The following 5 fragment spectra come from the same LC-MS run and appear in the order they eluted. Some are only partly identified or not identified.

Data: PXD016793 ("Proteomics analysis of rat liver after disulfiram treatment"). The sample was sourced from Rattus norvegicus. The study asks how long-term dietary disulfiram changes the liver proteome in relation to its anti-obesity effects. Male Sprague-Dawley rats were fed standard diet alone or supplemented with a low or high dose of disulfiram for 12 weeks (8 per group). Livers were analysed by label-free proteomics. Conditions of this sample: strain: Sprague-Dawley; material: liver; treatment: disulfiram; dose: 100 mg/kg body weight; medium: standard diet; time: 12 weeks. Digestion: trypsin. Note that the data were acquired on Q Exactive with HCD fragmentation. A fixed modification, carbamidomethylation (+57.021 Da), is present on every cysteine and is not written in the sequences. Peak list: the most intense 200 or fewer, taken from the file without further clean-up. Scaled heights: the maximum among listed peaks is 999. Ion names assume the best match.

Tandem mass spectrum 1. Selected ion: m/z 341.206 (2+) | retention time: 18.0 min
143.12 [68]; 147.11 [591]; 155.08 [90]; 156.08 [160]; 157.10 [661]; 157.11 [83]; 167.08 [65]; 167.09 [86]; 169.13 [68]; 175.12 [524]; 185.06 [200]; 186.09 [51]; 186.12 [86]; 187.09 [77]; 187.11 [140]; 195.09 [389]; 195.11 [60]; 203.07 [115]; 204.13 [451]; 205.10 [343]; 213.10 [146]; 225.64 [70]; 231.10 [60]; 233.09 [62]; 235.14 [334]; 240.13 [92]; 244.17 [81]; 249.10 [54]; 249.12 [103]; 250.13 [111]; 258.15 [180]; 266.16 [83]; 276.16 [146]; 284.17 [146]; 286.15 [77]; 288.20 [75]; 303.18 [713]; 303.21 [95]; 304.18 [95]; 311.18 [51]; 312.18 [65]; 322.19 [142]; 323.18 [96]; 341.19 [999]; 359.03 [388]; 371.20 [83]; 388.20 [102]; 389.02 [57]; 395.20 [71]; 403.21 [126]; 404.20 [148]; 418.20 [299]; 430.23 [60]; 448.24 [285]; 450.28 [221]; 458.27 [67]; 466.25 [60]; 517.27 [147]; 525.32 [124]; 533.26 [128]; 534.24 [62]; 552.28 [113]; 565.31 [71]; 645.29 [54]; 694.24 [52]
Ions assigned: 147.11 = y1 +K | 284.17 = y2 +H | 525.32 = y5 +VAA | 157.10 = b2 +VG | 266.16 = y2-H2O | 565.31 = y6-NH3
Sequence: VGVAAHK
Certainty: 70%

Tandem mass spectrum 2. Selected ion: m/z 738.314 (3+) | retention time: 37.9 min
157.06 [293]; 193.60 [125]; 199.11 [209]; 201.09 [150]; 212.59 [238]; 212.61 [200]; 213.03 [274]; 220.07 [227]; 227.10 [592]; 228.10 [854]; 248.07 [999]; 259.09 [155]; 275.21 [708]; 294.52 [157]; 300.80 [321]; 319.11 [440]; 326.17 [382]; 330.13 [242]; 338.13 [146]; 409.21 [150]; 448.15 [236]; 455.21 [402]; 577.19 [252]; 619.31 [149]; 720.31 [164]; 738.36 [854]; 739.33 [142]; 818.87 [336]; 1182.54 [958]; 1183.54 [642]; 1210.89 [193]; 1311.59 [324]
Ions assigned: 275.21 = y2 +KK | 619.31 = y6 | 1182.54 = y11 | 1311.59 = y12 +E | 818.87 = y15^2 +PEV | 248.07 = b2 +SC | 319.11 = b3 +A | 448.15 = b4 +E | 577.19 = b5 +E | 220.07 = a2 | 199.11 = internal EP-CO | 201.09 = internal AE | 227.10 = internal EP | 259.09 = internal EE | 326.17 = internal PEV | 330.13 = internal AEE | 455.21 = internal EPEV | 1183.54 = y11 iso1
Sequence: SCAEEPEVEPEAHEGDGDKK
Certainty: 90%
Cleavages seen: 8 of 19

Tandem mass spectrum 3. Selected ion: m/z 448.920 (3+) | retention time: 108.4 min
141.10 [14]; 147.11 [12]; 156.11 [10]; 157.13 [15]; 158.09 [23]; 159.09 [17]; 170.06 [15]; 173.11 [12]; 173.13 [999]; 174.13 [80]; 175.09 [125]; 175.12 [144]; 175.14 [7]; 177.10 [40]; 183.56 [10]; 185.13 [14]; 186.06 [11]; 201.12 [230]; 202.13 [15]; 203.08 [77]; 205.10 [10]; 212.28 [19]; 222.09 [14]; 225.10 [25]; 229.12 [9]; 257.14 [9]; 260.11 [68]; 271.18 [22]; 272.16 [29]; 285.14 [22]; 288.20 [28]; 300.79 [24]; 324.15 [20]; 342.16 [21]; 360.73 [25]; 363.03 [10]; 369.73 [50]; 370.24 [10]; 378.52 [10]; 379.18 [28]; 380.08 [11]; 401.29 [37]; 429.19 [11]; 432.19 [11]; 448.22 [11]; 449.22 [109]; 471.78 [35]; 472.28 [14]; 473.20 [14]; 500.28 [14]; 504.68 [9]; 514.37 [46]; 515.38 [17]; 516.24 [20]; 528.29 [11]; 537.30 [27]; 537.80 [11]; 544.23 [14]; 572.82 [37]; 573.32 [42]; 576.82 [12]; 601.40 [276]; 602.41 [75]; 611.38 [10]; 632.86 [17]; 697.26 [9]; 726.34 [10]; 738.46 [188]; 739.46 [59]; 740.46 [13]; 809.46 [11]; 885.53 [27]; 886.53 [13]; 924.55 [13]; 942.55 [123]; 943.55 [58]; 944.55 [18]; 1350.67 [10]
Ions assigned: 175.12 = y1 +R | 288.20 = y2 +I | 401.29 = y3 +I | 514.37 = y4 +L | 601.40 = y5 +S | 738.46 = y6 +H | 369.73 = y6^2 | 885.53 = y7 +F | 942.55 = y8 +G | 471.78 = y8^2 | 537.30 = y9^2 +M | 572.82 = y10^2 +A | 201.12 = b2 +SL | 272.16 = b3 +A | 158.09 = y1-NH3 | 271.18 = y2-NH3 | 360.73 = y6-H2O^2 | 924.55 = y8-H2O | 528.29 = y9-H2O^2 | 726.34 = b7-H2O | 173.13 = a2 | 157.13 = internal LA-CO | 175.09 = internal AM-CO | 177.10 = internal GF-CO | 185.13 = internal LA | 203.08 = internal AM | 205.10 = internal GF | 225.10 = internal HS | 257.14 = internal FH-CO | 260.11 = internal AMG | 285.14 = internal FH | 342.16 = internal GFH | 429.19 = internal GFHS | 473.20 = internal MGFH | 174.13 = a2 iso1 | 175.14 = a2 iso2 | 202.13 = b2 iso1 | 370.24 = y6^2 iso1 | 472.28 = y8^2 iso1 | 515.38 = y4 iso1 | 537.80 = y9^2 iso1 | 573.32 = y10^2 iso1 | 602.41 = y5 iso1 | 739.46 = y6 iso1 | 740.46 = y6 iso2 | 886.53 = y7 iso1 | 943.55 = y8 iso1 | 944.55 = y8 iso2
Sequence: SLAMGFHSLIIR
Certainty: 99%
Cleavages seen: 10 of 11

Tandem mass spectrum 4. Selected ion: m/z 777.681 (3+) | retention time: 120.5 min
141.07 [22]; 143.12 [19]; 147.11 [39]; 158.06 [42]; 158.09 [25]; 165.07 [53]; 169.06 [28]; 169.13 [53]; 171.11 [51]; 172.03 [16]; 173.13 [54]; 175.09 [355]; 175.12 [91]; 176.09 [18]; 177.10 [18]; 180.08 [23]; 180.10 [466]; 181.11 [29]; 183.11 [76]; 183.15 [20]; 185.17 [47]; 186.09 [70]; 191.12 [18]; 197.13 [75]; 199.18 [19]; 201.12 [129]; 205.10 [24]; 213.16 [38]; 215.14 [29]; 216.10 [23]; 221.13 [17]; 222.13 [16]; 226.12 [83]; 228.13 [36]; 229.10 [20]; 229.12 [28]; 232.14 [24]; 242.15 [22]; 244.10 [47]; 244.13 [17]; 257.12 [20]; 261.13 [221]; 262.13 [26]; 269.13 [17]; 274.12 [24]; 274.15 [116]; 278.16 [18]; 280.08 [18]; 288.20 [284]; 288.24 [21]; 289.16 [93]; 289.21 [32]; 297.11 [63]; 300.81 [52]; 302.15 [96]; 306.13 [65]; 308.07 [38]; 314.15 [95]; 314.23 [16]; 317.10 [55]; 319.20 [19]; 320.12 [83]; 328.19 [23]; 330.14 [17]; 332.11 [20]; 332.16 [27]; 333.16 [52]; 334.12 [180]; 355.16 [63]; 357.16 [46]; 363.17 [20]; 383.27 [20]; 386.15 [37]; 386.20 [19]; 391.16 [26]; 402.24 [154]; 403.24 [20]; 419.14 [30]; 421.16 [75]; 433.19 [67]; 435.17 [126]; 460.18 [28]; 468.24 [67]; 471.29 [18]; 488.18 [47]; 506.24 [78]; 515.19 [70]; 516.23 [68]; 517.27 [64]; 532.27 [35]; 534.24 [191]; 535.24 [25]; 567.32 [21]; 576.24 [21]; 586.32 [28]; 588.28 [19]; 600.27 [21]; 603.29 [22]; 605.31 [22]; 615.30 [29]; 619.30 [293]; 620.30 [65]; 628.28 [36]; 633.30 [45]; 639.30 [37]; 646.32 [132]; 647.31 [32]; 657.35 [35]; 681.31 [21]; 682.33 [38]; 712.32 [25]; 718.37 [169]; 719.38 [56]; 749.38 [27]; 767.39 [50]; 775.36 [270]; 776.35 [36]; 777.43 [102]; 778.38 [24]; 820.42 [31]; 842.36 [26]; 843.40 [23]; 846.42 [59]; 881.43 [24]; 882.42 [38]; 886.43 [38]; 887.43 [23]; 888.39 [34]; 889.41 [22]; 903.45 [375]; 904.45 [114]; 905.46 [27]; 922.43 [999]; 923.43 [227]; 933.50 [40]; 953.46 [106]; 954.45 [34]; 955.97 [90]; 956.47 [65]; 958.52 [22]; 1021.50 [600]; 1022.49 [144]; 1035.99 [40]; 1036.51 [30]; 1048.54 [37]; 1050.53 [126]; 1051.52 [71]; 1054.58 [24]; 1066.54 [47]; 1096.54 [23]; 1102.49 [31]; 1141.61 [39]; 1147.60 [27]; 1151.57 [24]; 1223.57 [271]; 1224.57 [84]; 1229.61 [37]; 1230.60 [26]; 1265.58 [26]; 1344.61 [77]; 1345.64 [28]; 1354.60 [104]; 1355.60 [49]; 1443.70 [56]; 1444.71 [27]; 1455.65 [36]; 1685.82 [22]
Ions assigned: 175.12 = y1 +R | 288.20 = y2 +L | 532.27 = y4 +ED | 619.30 = y5 +S | 718.37 = y6 +V | 846.42 = y7 +Q | 903.45 = y8 +G | 1050.53 = y9 +F | 1151.57 = y10 +T | 633.30 = y11^2 +N | 320.12 = b3 +GDF | 391.16 = b4 +A | 576.24 = b6 +NA | 158.09 = y1-NH3 | 386.20 = y3-NH3 | 886.43 = y8-NH3 | 488.18 = b5-NH3 | 363.17 = a4 | 289.21 = y2 iso1 | 620.30 = y5 iso1 | 719.38 = y6 iso1 | 887.43 = y8-NH3 iso1 | 904.45 = y8 iso1 | 905.46 = y8 iso2 | 1051.52 = y9 iso1
Sequence: GDFANANNFDNTFGQVSEDLR
Certainty: 99%
Cleavages seen: 13 of 20
Probably co-isolated: LM(+15.99)CPQEIVDYIADKKDVYD, charge 3, m/z 777.70; its peaks: 261.13 = b2 | 297.11 = y2 | 421.16 = b3 | 639.30 = y5 | 767.39 = y6 | 882.42 = y7 | 953.46 = y8 | 1066.54 = y9 | 1102.49 = b9 | 1443.70 = y12 | 1685.82 = y14

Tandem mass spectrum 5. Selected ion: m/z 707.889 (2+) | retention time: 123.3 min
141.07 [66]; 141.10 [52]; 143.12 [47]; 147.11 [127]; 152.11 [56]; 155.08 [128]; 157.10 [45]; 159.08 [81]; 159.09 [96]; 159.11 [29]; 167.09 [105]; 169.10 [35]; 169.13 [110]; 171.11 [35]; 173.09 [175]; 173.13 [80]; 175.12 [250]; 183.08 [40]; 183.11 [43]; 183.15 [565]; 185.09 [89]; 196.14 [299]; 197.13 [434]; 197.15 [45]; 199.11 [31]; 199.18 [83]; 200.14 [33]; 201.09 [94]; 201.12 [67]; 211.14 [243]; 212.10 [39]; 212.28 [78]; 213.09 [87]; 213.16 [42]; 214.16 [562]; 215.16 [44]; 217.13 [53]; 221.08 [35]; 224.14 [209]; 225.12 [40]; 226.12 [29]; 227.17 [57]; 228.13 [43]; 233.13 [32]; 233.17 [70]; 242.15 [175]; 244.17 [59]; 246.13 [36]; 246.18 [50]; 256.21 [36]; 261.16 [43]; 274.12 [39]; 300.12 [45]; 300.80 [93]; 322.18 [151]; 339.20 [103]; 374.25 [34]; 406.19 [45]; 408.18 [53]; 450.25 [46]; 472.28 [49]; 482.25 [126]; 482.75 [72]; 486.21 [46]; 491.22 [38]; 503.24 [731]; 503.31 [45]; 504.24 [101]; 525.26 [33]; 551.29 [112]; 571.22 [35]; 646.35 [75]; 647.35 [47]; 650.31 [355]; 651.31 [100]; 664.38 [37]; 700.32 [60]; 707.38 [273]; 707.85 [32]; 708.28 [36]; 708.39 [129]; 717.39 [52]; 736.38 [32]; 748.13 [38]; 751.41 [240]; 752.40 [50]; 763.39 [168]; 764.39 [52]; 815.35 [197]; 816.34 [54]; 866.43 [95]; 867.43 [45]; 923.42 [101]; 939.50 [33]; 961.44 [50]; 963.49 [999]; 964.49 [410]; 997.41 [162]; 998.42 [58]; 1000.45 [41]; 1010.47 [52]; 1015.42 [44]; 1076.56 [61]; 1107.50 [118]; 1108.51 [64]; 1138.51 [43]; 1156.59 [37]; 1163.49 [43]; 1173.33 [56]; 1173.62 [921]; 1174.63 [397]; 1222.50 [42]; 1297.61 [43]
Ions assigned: 175.12 = y1 +R | 450.25 = y4 +GFA | 551.29 = y5 +T | 866.43 = y8 +DSI | 963.49 = y9 +P | 482.25 = y9^2 | 1076.56 = y10 +L | 1173.62 = y11 +P | 242.15 = b2 +QL | 339.20 = b3 +P | 1156.59 = y11-NH3 | 224.14 = b2-H2O | 225.12 = b2-NH3 | 322.18 = b3-NH3 | 646.35 = b6-H2O | 214.16 = a2 | 300.12 = internal PDS | 215.16 = a2 iso1 | 482.75 = y9^2 iso1 | 647.35 = b6-H2O iso1 | 867.43 = y8 iso1 | 964.49 = y9 iso1 | 1174.63 = y11 iso1
Sequence: QLPLPDSITGFAR
Certainty: 99%
Cleavages seen: 7 of 12